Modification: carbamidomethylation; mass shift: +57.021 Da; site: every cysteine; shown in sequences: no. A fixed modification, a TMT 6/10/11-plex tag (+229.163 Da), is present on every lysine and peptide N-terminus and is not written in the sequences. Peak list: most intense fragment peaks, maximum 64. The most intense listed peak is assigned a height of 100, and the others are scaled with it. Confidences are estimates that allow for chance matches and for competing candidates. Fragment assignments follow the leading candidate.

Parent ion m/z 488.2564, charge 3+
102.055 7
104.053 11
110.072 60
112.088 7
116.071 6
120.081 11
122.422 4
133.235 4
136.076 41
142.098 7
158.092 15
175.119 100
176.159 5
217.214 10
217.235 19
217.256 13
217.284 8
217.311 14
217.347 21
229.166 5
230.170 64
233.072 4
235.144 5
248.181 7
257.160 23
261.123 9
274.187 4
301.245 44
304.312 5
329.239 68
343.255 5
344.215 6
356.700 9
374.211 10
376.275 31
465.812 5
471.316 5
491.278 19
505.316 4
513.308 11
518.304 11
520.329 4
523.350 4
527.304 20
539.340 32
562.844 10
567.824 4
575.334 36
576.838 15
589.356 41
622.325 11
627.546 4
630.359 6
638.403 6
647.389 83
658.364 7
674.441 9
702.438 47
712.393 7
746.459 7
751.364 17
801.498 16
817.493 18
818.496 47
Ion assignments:
y1 +R: 175.12
y2 +V: 274.19
y5 +GLM: 575.33
y6 +H: 712.39
y6^2: 356.70
b1 +N: 344.22
b2 +F: 491.28
b3 +M: 622.33
b4 +E: 751.36
y1-17: 158.09
y2-17: 257.16
imm(E): 102.06
imm(M): 104.05
imm(H): 110.07
imm(R-17): 112.09
imm(F): 120.08
tag ion: 230.17
Candidate peptides:
1. NFMEHGLMVR (0.99)
PTMs: only the fixed ones
Matched intensity: 35%
Cleavages seen: 7 of 9
Neutral mass: 1461.747 Da

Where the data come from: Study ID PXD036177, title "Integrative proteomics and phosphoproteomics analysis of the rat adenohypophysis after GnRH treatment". Organism: Rattus norvegicus. The sample: material: adenohypophysis; multiplexed conditions: negative control and GnRH (gonadorelin) treated. Proteins were subjected to digestion with trypsin. Tandem mass spectra were obtained on Q Exactive HF by means of HCD fragmentation.